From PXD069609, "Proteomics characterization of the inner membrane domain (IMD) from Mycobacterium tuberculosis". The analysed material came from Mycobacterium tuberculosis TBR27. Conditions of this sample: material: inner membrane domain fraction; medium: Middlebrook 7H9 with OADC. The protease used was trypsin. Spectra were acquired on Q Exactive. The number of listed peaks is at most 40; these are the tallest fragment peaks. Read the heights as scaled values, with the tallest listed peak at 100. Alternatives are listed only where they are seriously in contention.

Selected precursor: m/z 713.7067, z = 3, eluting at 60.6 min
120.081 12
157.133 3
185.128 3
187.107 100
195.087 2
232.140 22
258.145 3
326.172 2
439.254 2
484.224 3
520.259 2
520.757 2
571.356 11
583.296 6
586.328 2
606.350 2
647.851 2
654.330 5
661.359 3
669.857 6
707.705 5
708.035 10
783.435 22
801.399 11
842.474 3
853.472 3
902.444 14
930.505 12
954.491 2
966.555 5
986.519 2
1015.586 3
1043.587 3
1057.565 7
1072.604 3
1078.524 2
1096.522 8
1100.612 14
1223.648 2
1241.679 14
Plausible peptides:
  RSTIIPDFIGHTFAVHDGR (very strong)
Mods: none; Theoretical neutral mass: 2138.1021 Da; Error: -1.8 ppm; Explained intensity: 55%; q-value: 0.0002; Protein's organism: Mycobacterium tuberculosis
Fragment annotation:
b7: 783.435
y2: 232.140
b10: 1100.612
y8: 902.444
Imm-F: 120.081
b8: 930.505
y7: 801.399
b5: 571.356
precursor-NH3^3+: 708.035
y10: 1096.522
y5: 583.296
b12^2+: 669.857
precursor-H2O^3+: 707.705
y6: 654.330
b9: 1043.587
a9: 1015.586
y4: 484.224
a10: 1072.604
internal IIPD: 439.254
internal IPD: 326.172
y9^2+ M+1: 520.757
b17^2+: 954.491
y10-H2O: 1078.524
internal GH: 195.087
y9^2+: 520.259